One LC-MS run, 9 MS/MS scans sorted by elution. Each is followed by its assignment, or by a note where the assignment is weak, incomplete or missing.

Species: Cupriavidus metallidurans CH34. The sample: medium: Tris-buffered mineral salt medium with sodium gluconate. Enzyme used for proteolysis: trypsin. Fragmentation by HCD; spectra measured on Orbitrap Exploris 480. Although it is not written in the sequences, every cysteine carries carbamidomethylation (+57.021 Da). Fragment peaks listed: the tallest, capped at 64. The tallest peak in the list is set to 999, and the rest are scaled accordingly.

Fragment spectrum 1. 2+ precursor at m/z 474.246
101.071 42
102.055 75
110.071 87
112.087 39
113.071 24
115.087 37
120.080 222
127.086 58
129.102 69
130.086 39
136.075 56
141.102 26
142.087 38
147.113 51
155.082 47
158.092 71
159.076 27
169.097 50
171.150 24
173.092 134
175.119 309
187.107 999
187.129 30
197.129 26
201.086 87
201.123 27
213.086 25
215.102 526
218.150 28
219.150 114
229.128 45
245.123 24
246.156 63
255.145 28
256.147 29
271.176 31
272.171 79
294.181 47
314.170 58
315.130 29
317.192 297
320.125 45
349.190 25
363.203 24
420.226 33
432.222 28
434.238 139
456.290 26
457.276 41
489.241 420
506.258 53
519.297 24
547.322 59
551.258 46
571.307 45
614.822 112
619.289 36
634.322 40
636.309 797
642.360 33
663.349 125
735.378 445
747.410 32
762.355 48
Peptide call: AEIDVAMAK [strong, 90%]
Intensity explained: 11%; Backbone bonds with an ion: 7 of 8; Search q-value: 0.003; Species: Cupriavidus metallidurans
Matched peaks:
101.071 42 ?
102.055 75 imm E
110.071 87 ?
112.087 39 ?
113.071 24 ?
115.087 37 ?
120.080 222 ?
127.086 58 ?
129.102 69 y1-H2O
130.086 39 y1-NH3
136.075 56 ?
141.102 26 ?
142.087 38 ?
147.113 51 y1
155.082 47 ?
158.092 71 ?
159.076 27 ?
169.097 50 ?
171.150 24 ?
173.092 134 a2
175.119 309 ?
187.107 999 ?
187.129 30 ?
197.129 26 ?
201.086 87 b2
201.123 27 y2-NH3
213.086 25 ?
215.102 526 ?
218.150 28 y2
219.150 114 ?
229.128 45 ?
245.123 24 ?
246.156 63 ?
255.145 28 ?
256.147 29 ?
271.176 31 ?
272.171 79 ?
294.181 47 ?
314.170 58 b3
315.130 29 ?
317.192 297 ?
320.125 45 ?
349.190 25 y3
363.203 24 ?
420.226 33 y4
432.222 28 ?
434.238 139 ?
456.290 26 ?
457.276 41 ?
489.241 420 ?
506.258 53 ?
519.297 24 y5
547.322 59 ?
551.258 46 ?
571.307 45 ?
614.822 112 ?
619.289 36 ?
634.322 40 y6
636.309 797 ?
642.360 33 ?
663.349 125 ?
735.378 445 ?
747.410 32 y7
762.355 48 ?
Further peaks fit a co-eluting peptide: DVVFGDAAR/2 at m/z 475.24, with 175.119 is y1; 215.102 is b2; 246.156 is y2; 317.192 is y3; 432.222 is y4; 489.241 is y5; 636.309 is y6; 735.378 is y7

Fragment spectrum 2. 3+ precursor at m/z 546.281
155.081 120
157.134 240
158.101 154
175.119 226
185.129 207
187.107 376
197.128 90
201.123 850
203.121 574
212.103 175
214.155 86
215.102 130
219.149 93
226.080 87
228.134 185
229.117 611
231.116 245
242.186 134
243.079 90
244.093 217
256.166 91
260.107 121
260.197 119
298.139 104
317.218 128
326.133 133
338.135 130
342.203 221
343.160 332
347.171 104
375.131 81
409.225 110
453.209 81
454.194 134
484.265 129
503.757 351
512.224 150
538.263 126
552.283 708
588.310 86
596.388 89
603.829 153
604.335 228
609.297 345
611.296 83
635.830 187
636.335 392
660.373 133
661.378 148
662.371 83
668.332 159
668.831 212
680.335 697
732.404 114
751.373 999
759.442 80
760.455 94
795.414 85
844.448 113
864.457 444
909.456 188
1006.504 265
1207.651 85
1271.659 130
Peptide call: MVVGFPPGGPVDTHAR [strong, 90%]
Intensity explained: 23%; Backbone bonds with an ion: 7 of 15; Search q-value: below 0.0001; Species: Cupriavidus metallidurans
Matched peaks:
155.081 120 ?
157.134 240 ?
158.101 154 ?
175.119 226 y1
185.129 207 ?
187.107 376 ?
197.128 90 ?
201.123 850 ?
203.121 574 a2
212.103 175 int. PGG
214.155 86 ?
215.102 130 ?
219.149 93 ?
226.080 87 ?
228.134 185 ?
229.117 611 ?
231.116 245 b2
242.186 134 ?
243.079 90 ?
244.093 217 ?
256.166 91 int. VVG
260.107 121 ?
260.197 119 ?
298.139 104 ?
317.218 128 ?
326.133 133 ?
338.135 130 ?
342.203 221 ?
343.160 332 ?
347.171 104 ?
375.131 81 ?
409.225 110 ?
453.209 81 int. VDTH
454.194 134 ?
484.265 129 y4
503.757 351 y10 2+
512.224 150 ?
538.263 126 ?
552.283 708 y11 2+
588.310 86 ?
596.388 89 ?
603.829 153 ?
604.335 228 ?
609.297 345 ?
611.296 83 ?
635.830 187 ?
636.335 392 ?
660.373 133 ?
661.378 148 ?
662.371 83 ?
668.332 159 ?
668.831 212 ?
680.335 697 ?
732.404 114 ?
751.373 999 ?
759.442 80 ?
760.455 94 ?
795.414 85 y7
844.448 113 ?
864.457 444 ?
909.456 188 y9
1006.504 265 y10
1207.651 85 ?
1271.659 130 ?
Further peaks fit a co-eluting peptide: DLLAAAEYAR/2 at m/z 546.79, with 229.117 is b2; 342.203 is b3; 538.263 is y4; 609.297 is y5; 680.335 is y6; 751.373 is y7; 864.457 is y8

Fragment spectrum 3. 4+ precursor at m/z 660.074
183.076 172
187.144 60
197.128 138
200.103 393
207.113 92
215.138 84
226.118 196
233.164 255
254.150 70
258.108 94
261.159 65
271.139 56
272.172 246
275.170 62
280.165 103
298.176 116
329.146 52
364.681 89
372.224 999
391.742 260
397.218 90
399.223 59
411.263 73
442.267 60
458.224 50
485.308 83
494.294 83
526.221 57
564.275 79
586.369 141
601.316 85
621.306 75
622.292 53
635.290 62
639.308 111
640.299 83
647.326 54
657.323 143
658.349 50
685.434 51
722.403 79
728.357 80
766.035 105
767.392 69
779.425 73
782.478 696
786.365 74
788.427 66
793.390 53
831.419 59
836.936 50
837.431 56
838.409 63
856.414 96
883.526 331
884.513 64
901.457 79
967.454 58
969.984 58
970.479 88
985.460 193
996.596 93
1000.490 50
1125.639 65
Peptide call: FIQYM(ox)HEDATALGVIRPDYEPR [strong, 90%]
Intensity explained: 16%; Backbone bonds with an ion: 9 of 21; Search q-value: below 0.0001; Species: Cupriavidus metallidurans
Matched peaks:
183.076 172 ?
187.144 60 ?
197.128 138 ?
200.103 393 ?
207.113 92 ?
215.138 84 ?
226.118 196 ?
233.164 255 a2
254.150 70 ?
258.108 94 ?
261.159 65 b2
271.139 56 ?
272.172 246 y2
275.170 62 ?
280.165 103 ?
298.176 116 ?
329.146 52 ?
364.681 89 ?
372.224 999 ?
391.742 260 ?
397.218 90 ?
399.223 59 ?
411.263 73 ?
442.267 60 ?
458.224 50 y7-NH3 2+
485.308 83 ?
494.294 83 ?
526.221 57 ?
564.275 79 y4
586.369 141 ?
601.316 85 y10 2+
621.306 75 b16 3+
622.292 53 ?
635.290 62 ?
639.308 111 ?
640.299 83 ?
647.326 54 ?
657.323 143 ?
658.349 50 ?
685.434 51 ?
722.403 79 ?
728.357 80 ?
766.035 105 ?
767.392 69 ?
779.425 73 y14 2+
782.478 696 ?
786.365 74 ?
788.427 66 ?
793.390 53 ?
831.419 59 ?
836.936 50 y15 2+
837.431 56 y15 2+ iso1
838.409 63 ?
856.414 96 ?
883.526 331 ?
884.513 64 ?
901.457 79 y16 2+
967.454 58 ?
969.984 58 y17 2+
970.479 88 y17 2+ iso1
985.460 193 ?
996.596 93 ?
1000.490 50 ?
1125.639 65 ?
Further peaks fit a co-eluting peptide: AQADGTLAQEITPVTIPQK/3 at m/z 661.03, with 200.103 is b2; 271.139 is b3; 275.170 is y2; 372.224 is y3; 485.308 is y4; 657.323 is b7; 728.357 is b8; 782.478 is y7; 856.414 is b9; 883.526 is y8; 985.460 is b10

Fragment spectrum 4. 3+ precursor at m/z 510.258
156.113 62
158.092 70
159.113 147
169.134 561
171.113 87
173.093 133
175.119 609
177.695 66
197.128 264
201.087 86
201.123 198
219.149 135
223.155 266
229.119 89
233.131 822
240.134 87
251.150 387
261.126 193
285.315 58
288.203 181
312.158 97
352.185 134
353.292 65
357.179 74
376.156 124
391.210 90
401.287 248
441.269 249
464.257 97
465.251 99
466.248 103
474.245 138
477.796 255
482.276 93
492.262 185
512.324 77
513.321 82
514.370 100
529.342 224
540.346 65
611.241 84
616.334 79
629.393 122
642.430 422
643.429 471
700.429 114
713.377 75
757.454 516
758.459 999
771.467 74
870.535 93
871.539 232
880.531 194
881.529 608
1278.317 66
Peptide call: HM(ox)GWTEAADLIIR [strong, 90%]
Intensity explained: 14%; Backbone bonds with an ion: 7 of 12; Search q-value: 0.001; Species: Cupriavidus metallidurans
Matched peaks:
156.113 62 ?
158.092 70 y1-NH3
159.113 147 ?
169.134 561 ?
171.113 87 ?
173.093 133 ?
175.119 609 y1
177.695 66 ?
197.128 264 ?
201.087 86 ?
201.123 198 ?
219.149 135 ?
223.155 266 ?
229.119 89 ?
233.131 822 ?
240.134 87 ?
251.150 387 ?
261.126 193 ?
285.315 58 ?
288.203 181 y2
312.158 97 ?
352.185 134 ?
353.292 65 ?
357.179 74 ?
376.156 124 ?
391.210 90 ?
401.287 248 y3
441.269 249 ?
464.257 97 ?
465.251 99 ?
466.248 103 ?
474.245 138 ?
477.796 255 ?
482.276 93 ?
492.262 185 ?
512.324 77 ?
513.321 82 ?
514.370 100 y4
529.342 224 ?
540.346 65 ?
611.241 84 b5-H2O
616.334 79 ?
629.393 122 y5
642.430 422 ?
643.429 471 ?
700.429 114 y6
713.377 75 ?
757.454 516 ?
758.459 999 ?
771.467 74 y7
870.535 93 ?
871.539 232 ?
880.531 194 ?
881.529 608 ?
1278.317 66 ?
Further peaks fit a co-eluting peptide: M(ox)LDIQLLR/2 at m/z 509.29, with 261.126 is b2; 376.156 is b3; 529.342 is y4; 642.430 is y5; 757.454 is y6; 870.535 is y7

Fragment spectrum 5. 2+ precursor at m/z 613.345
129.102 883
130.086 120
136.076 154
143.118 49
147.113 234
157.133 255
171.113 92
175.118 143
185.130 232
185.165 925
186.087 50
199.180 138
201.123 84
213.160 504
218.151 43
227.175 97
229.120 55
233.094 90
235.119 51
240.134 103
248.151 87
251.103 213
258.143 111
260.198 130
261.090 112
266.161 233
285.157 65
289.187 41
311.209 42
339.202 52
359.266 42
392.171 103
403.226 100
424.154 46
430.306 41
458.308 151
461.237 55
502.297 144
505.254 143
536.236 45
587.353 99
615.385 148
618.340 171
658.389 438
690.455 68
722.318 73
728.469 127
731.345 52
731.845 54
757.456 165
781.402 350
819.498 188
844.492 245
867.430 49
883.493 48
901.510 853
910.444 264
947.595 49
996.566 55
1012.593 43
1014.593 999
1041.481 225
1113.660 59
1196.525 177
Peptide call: DYKEFLAVLK [strong, 90%]
Intensity explained: 21%; Backbone bonds with an ion: 7 of 9; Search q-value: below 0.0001; Species: Cupriavidus metallidurans
Matched peaks:
129.102 883 y1-H2O
130.086 120 y1-NH3
136.076 154 imm Y
143.118 49 ?
147.113 234 y1
157.133 255 ?
171.113 92 ?
175.118 143 ?
185.130 232 ?
185.165 925 ?
186.087 50 ?
199.180 138 ?
201.123 84 ?
213.160 504 ?
218.151 43 ?
227.175 97 ?
229.120 55 ?
233.094 90 ?
235.119 51 ?
240.134 103 ?
248.151 87 ?
251.103 213 a2
258.143 111 ?
260.198 130 y2
261.090 112 b2-H2O
266.161 233 ?
285.157 65 ?
289.187 41 ?
311.209 42 ?
339.202 52 ?
359.266 42 y3
392.171 103 ?
403.226 100 ?
424.154 46 ?
430.306 41 y4
458.308 151 ?
461.237 55 ?
502.297 144 ?
505.254 143 ?
536.236 45 b4
587.353 99 ?
615.385 148 ?
618.340 171 ?
658.389 438 ?
690.455 68 y6
722.318 73 ?
728.469 127 ?
731.345 52 ?
731.845 54 ?
757.456 165 ?
781.402 350 ?
819.498 188 y7
844.492 245 ?
867.430 49 b7
883.493 48 ?
901.510 853 ?
910.444 264 ?
947.595 49 y8
996.566 55 ?
1012.593 43 ?
1014.593 999 ?
1041.481 225 ?
1113.660 59 ?
1196.525 177 ?
Further peaks fit a co-eluting peptide: LVLGSVAEAVIR/2 at m/z 613.88, with 175.118 is y1; 213.160 is b2; 458.308 is y4; 587.353 is y5; 658.389 is y6; 757.456 is y7; 844.492 is y8; 901.510 is y9; 1014.593 is y10; 1113.660 is y11

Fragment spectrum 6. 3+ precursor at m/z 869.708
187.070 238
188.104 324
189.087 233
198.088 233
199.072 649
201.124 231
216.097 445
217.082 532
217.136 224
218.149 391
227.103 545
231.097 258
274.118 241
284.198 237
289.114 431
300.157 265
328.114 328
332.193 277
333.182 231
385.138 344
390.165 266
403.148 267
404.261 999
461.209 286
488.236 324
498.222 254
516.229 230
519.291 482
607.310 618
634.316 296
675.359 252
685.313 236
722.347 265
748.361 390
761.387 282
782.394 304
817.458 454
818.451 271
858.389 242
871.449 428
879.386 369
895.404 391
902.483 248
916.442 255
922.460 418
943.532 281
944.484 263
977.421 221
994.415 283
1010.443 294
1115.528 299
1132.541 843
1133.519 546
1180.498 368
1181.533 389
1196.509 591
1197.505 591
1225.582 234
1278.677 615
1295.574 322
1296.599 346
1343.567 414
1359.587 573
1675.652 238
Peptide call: NTEGLLM(ox)TDSWYWDMNDDTRK [strong, 90%]
Intensity explained: 32%; Backbone bonds with an ion: 9 of 20; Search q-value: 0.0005; Species: Cupriavidus metallidurans
Matched peaks:
187.070 238 ?
188.104 324 a2
189.087 233 ?
198.088 233 b2-H2O
199.072 649 b2-NH3
201.124 231 ?
216.097 445 b2
217.082 532 ?
217.136 224 ?
218.149 391 ?
227.103 545 ?
231.097 258 ?
274.118 241 ?
284.198 237 int. GLL
289.114 431 ?
300.157 265 int. EGL
328.114 328 b3-NH3
332.193 277 ?
333.182 231 ?
385.138 344 b4-NH3
390.165 266 ?
403.148 267 ?
404.261 999 y3
461.209 286 ?
488.236 324 ?
498.222 254 b5-NH3
516.229 230 ?
519.291 482 y4
607.310 618 ?
634.316 296 y5
675.359 252 ?
685.313 236 ?
722.347 265 ?
748.361 390 y6
761.387 282 ?
782.394 304 ?
817.458 454 ?
818.451 271 ?
858.389 242 b8-H2O
871.449 428 ?
879.386 369 y7
895.404 391 ?
902.483 248 ?
916.442 255 ?
922.460 418 ?
943.532 281 ?
944.484 263 ?
977.421 221 ?
994.415 283 y8
1010.443 294 ?
1115.528 299 ?
1132.541 843 ?
1133.519 546 ?
1180.498 368 y9
1181.533 389 ?
1196.509 591 y19 2+
1197.505 591 ?
1225.582 234 ?
1278.677 615 ?
1295.574 322 ?
1296.599 346 ?
1343.567 414 y10
1359.587 573 ?
1675.652 238 ?

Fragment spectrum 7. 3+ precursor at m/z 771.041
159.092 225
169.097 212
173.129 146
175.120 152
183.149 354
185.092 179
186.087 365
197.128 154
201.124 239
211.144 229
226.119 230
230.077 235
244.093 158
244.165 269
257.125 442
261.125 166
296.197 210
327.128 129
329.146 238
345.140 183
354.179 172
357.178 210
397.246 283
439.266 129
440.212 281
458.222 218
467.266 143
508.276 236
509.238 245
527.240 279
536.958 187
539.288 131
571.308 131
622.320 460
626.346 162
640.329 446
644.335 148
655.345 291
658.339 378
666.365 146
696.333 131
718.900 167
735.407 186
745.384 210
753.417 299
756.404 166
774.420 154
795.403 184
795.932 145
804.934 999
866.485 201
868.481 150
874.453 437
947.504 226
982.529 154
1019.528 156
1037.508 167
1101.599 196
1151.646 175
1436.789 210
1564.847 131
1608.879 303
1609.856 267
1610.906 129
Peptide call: M(ox)LSIVPLMAGGGMYETGAGGSAPK [very weak, 25%]; or MLSIVPLMAGGGM(ox)YETGAGGSAPK [very weak, 20%]; or MLSIVPLM(ox)AGGGMYETGAGGSAPK [very weak, 10%]; or something else [weak, 45%]
Matched peaks under the best match:
159.092 225 ?
169.097 212 ?
173.129 146 ?
175.120 152 ?
183.149 354 ?
185.092 179 ?
186.087 365 ?
197.128 154 b2-CH4SO
201.124 239 ?
211.144 229 ?
226.119 230 ?
230.077 235 ?
244.093 158 ?
244.165 269 y2
257.125 442 ?
261.125 166 b2
296.197 210 ?
327.128 129 ?
329.146 238 ?
345.140 183 ?
354.179 172 ?
357.178 210 ?
397.246 283 b4-CH4SO
439.266 129 ?
440.212 281 ?
458.222 218 ?
467.266 143 ?
508.276 236 ?
509.238 245 ?
527.240 279 ?
536.958 187 ?
539.288 131 ?
571.308 131 ?
622.320 460 ?
626.346 162 ?
640.329 446 ?
644.335 148 y8
655.345 291 ?
658.339 378 ?
666.365 146 ?
696.333 131 ?
718.900 167 ?
735.407 186 ?
745.384 210 y9
753.417 299 ?
756.404 166 ?
774.420 154 ?
795.403 184 ?
795.932 145 ?
804.934 999 ?
866.485 201 ?
868.481 150 ?
874.453 437 ?
947.504 226 ?
982.529 154 ?
1019.528 156 ?
1037.508 167 ?
1101.599 196 ?
1151.646 175 ?
1436.789 210 ?
1564.847 131 ?
1608.879 303 ?
1609.856 267 ?
1610.906 129 ?

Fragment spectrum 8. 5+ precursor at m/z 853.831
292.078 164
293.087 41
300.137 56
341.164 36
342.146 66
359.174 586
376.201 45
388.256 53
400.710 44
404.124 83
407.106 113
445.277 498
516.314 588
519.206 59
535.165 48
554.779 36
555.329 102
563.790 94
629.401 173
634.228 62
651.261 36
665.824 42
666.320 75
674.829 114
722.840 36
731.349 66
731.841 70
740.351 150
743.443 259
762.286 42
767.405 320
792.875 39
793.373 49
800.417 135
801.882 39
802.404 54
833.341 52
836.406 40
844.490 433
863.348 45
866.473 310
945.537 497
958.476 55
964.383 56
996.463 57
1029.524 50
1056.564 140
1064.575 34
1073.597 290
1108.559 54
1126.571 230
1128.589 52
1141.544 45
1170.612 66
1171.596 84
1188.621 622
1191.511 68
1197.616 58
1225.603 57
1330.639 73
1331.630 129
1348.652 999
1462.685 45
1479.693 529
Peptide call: RVEGLPDVPTFGEMGLKEPNDPAWYGLVAPAGTPDDVINK [strong, 90%]
Intensity explained: 17%; Backbone bonds with an ion: 12 of 39; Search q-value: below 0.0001; Species: Cupriavidus metallidurans
Matched peaks:
292.078 164 ?
293.087 41 ?
300.137 56 ?
341.164 36 ?
342.146 66 ?
359.174 586 ?
376.201 45 ?
388.256 53 ?
400.710 44 y7 2+
404.124 83 ?
407.106 113 ?
445.277 498 ?
516.314 588 ?
519.206 59 ?
535.165 48 ?
554.779 36 y11-H2O 2+
555.329 102 b5
563.790 94 y11 2+
629.401 173 ?
634.228 62 ?
651.261 36 ?
665.824 42 ?
666.320 75 ?
674.829 114 ?
722.840 36 ?
731.349 66 ?
731.841 70 ?
740.351 150 ?
743.443 259 ?
762.286 42 ?
767.405 320 b7
792.875 39 ?
793.373 49 b15 2+
800.417 135 y7
801.882 39 ?
802.404 54 ?
833.341 52 ?
836.406 40 ?
844.490 433 ?
863.348 45 ?
866.473 310 b8
945.537 497 ?
958.476 55 y9
964.383 56 ?
996.463 57 ?
1029.524 50 y10
1056.564 140 ?
1064.575 34 b10
1073.597 290 ?
1108.559 54 y11-H2O
1126.571 230 y11
1128.589 52 ?
1141.544 45 b21 2+
1170.612 66 ?
1171.596 84 ?
1188.621 622 ?
1191.511 68 ?
1197.616 58 y12
1225.603 57 b23 2+
1330.639 73 ?
1331.630 129 ?
1348.652 999 ?
1462.685 45 ?
1479.693 529 ?

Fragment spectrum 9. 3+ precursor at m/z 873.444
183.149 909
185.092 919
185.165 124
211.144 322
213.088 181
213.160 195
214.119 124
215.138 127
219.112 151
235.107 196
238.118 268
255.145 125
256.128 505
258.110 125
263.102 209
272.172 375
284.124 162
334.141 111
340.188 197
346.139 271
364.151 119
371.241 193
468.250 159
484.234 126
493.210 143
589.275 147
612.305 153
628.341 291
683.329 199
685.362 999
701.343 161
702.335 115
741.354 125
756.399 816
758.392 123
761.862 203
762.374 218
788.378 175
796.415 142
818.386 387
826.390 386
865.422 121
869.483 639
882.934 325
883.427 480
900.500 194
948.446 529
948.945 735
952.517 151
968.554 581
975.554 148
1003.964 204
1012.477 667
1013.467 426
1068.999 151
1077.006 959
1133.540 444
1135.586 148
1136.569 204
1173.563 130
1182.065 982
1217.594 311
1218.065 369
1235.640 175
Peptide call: ETISAQALM(ox)EQFDAVVLAGGAEVPR [strong, 90%]
Intensity explained: 25%; Backbone bonds with an ion: 8 of 24; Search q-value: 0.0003; Species: Cupriavidus metallidurans
Matched peaks:
183.149 909 ?
185.092 919 ?
185.165 124 ?
211.144 322 ?
213.088 181 b2-H2O
213.160 195 ?
214.119 124 ?
215.138 127 ?
219.112 151 ?
235.107 196 ?
238.118 268 ?
255.145 125 y2-NH3
256.128 505 ?
258.110 125 int. GAE
263.102 209 ?
272.172 375 y2
284.124 162 ?
334.141 111 int. FDA
340.188 197 ?
346.139 271 ?
364.151 119 ?
371.241 193 y3
468.250 159 ?
484.234 126 ?
493.210 143 ?
589.275 147 ?
612.305 153 ?
628.341 291 y6
683.329 199 b7-H2O
685.362 999 y7
701.343 161 b7
702.335 115 ?
741.354 125 ?
756.399 816 y8
758.392 123 ?
761.862 203 ?
762.374 218 ?
788.378 175 ?
796.415 142 b8-H2O
818.386 387 ?
826.390 386 ?
865.422 121 ?
869.483 639 y9
882.934 325 ?
883.427 480 ?
900.500 194 ?
948.446 529 ?
948.945 735 ?
952.517 151 ?
968.554 581 y10
975.554 148 ?
1003.964 204 ?
1012.477 667 ?
1013.467 426 ?
1068.999 151 ?
1077.006 959 ?
1133.540 444 ?
1135.586 148 ?
1136.569 204 ?
1173.563 130 ?
1182.065 982 ?
1217.594 311 ?
1218.065 369 ?
1235.640 175 ?